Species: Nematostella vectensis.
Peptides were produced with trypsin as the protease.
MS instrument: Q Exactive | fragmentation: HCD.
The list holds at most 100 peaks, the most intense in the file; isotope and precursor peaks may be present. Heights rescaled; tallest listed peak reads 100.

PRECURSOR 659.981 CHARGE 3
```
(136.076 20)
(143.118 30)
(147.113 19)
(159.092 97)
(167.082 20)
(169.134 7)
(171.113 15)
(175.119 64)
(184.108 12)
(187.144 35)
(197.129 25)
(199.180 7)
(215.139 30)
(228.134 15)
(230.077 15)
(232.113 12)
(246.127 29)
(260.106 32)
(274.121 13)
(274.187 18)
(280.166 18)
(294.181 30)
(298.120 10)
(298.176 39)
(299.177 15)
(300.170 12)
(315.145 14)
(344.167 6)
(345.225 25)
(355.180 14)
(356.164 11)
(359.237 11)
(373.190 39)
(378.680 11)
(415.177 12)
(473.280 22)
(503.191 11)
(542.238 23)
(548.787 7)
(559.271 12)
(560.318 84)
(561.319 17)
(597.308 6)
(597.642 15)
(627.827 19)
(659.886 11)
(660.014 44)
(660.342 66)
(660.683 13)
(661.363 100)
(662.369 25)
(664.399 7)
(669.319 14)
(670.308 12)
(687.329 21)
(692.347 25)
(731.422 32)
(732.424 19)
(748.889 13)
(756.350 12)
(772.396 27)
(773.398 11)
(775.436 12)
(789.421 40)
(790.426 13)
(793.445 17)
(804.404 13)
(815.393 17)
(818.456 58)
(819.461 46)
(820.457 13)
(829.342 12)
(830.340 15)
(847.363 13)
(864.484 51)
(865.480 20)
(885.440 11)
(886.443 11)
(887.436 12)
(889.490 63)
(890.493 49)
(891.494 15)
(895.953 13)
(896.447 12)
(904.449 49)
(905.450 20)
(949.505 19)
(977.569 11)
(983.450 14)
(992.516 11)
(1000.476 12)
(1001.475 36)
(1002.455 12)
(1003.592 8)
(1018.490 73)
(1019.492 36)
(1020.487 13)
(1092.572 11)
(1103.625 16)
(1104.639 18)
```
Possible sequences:
#1 QMLWQC[+57.0215]INDQTSQAVR [very strong]
Modifications: carbamidomethylation on C6
Molecular formula: C82H132N26O27S2
Calculated monoisotopic mass: 1976.9197 Da
Cleavages seen: 13 of 15
Observed mass: 1976.921 Da
Ion assignments: 175.119 [y1], 274.187 [y2], 345.225 [y3], 473.280 [y4], 560.318 [y5], 789.421 [y7], 904.449 [y8], 1018.490 [y9], 260.106 [b2], 373.190 [b3], 559.271 [b4], 687.329 [b5], 847.363 [b6], 772.396 [y7-NH3], 886.443 [y8-H2O], 1000.476 [y9-H2O], 355.180 [b3-H2O], 356.164 [b3-NH3], 542.238 [b4-NH3], 669.319 [b5-H2O], 670.308 [b5-NH3], 829.342 [b6-H2O], 830.340 [b6-NH3], 232.113 [a2], 143.118 [internal AV-CO], 171.113 [internal AV], 228.134 [internal IN], 230.077 [internal ND], 246.127 [internal C[+57.0215]I-CO], 274.121 [internal C[+57.0215]I], 300.170 [internal LW], 315.145 [internal WQ], 503.191 [internal C[+57.0215]IND], 159.092 [W immonium], 561.319 [y5 M+1], 773.398 [y7-NH3 M+1], 790.426 [y7 M+1], 905.450 [y8 M+1], 1019.492 [y9 M+1], 1020.487 [y9 M+2]